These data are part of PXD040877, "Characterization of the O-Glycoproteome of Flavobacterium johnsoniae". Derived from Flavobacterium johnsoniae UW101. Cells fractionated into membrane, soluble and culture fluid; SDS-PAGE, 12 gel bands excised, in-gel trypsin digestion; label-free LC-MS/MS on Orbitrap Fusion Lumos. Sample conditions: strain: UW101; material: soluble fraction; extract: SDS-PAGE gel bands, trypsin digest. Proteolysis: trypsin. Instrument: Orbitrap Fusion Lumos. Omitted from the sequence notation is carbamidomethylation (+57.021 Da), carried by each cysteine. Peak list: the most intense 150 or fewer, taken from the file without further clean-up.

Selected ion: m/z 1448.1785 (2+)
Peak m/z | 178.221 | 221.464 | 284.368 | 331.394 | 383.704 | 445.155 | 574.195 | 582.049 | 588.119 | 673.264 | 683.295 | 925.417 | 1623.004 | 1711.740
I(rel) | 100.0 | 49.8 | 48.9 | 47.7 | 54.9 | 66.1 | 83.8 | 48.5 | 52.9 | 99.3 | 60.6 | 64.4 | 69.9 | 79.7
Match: DEEAEVIVLSVGAEADITELESYEER (60%); alternatively something else (40%)
Observed mass: 2894.342 Da
Ions assigned: 673.264 = b6, 574.195 = b5, 1711.740 = y15, 445.155 = b4, 925.417 = y7, 683.295 = y5